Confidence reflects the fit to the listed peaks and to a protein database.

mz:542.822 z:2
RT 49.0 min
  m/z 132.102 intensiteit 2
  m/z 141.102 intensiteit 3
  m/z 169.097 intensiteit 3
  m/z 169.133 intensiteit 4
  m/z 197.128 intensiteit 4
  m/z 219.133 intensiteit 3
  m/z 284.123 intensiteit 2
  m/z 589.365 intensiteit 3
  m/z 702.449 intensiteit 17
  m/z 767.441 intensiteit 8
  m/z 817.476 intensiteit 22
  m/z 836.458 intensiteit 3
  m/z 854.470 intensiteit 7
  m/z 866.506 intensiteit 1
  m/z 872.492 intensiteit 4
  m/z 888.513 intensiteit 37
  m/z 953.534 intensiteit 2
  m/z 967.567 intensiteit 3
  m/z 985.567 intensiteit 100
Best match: VPADIRLTSI
Confidence: 99%
Molecular formula: C48H85N13O15; Theoretical neutral mass: 1083.6288 Da; Explained intensity: 89%; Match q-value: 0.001; Taxon: Homo sapiens; Residues whose order the peaks leave open: R6-T8
Fragment ions: 985.567 is y9+ | 888.513 is y8+ | 817.476 is y7+ | 702.449 is y6+ | 169.133 is a2+ | 197.128 is b2+ | 169.097 is internal PA | 589.365 is y5+ | 141.102 is internal PA-CO | 219.133 is y2+ | 284.123 is internal PAD | 953.534 is b9+ | 132.102 is y1+ | 866.506 is b8+

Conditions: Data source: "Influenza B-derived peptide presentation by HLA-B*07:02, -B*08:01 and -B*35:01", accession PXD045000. The sample analysed here came from Homo sapiens. The sample: strain: C1R.B*07:02; material: B-lymphoblastoid cells; genotype: transfected with HLA-B*07:02; treatment: uninfected; extract: HLA class I peptides immunopurified with W6/32 antibody; fraction: pool 1. The peptides were measured without protease digestion. Acquisition was done on Q Exactive.